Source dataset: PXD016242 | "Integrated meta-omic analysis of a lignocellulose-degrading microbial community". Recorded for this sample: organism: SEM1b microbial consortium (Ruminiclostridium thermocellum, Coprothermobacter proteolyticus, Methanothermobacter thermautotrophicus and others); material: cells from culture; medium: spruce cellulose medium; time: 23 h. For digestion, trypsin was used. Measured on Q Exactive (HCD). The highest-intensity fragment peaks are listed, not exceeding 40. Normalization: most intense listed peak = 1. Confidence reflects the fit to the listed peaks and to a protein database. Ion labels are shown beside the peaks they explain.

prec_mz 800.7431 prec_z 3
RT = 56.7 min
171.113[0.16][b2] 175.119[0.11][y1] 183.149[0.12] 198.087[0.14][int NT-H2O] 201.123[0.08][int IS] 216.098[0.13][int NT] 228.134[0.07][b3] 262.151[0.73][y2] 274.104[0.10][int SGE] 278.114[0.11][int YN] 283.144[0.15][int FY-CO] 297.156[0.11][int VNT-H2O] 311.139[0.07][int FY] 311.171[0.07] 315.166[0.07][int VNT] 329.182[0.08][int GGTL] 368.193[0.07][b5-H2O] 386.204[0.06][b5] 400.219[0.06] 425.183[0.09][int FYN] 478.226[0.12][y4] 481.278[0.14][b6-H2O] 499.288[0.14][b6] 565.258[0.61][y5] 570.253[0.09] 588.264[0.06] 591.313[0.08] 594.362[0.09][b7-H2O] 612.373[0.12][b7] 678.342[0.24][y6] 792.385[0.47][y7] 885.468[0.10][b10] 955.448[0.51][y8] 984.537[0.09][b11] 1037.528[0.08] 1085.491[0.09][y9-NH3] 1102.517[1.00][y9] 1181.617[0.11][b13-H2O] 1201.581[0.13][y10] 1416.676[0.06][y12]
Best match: AVGGTLISGEVNTVFYNISTDSR (prob. 98%)
Elemental formula: C104H166N28O37
Mass error: +4.4 ppm
Explained intensity: 92%
Backbone bonds with an ion: 16 of 22
Measured neutral mass: 2399.207 Da
Order not shown by the fragments: A1-V2, G4-T5, S8-E10, N12-T13, T20-D21